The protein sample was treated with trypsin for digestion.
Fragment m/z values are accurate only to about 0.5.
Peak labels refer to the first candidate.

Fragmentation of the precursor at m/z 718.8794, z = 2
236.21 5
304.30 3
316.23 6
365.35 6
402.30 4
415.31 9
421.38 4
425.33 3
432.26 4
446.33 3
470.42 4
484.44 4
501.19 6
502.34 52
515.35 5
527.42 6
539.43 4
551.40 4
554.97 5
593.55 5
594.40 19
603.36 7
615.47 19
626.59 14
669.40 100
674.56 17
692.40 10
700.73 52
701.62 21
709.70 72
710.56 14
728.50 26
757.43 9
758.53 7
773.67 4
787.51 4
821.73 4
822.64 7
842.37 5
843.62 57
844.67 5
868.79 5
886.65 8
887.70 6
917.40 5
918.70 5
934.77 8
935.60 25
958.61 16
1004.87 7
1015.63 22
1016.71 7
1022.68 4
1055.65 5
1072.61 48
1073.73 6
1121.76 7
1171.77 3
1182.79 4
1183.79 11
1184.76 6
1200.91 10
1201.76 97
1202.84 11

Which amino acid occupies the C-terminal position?
Arginine (R).

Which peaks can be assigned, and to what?
316.23 (y2), 415.31 (y3), 502.34 (y4), 615.47 (y5), 728.50 (y6), 843.62 (y7), 958.61 (y8), 1072.61 (y9), 1201.76 (y10), 669.40 (y11²⁺), 236.21 (b2), 365.35 (b3), 594.40 (b5), 822.64 (b7), 935.60 (b8), 1022.68 (b9), 1121.76 (b10), 484.44 (y4-H2O), 1055.65 (y9-NH3), 692.40 (b6-NH3), 918.70 (b8-NH3), 709.70 (precursor-H2O²⁺), 844.67 (y7+i), 1073.73 (y9+i), 1202.84 (y10+i)

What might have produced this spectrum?
VK(+8.01)ENDDLISVMR(+10.01) (very strong)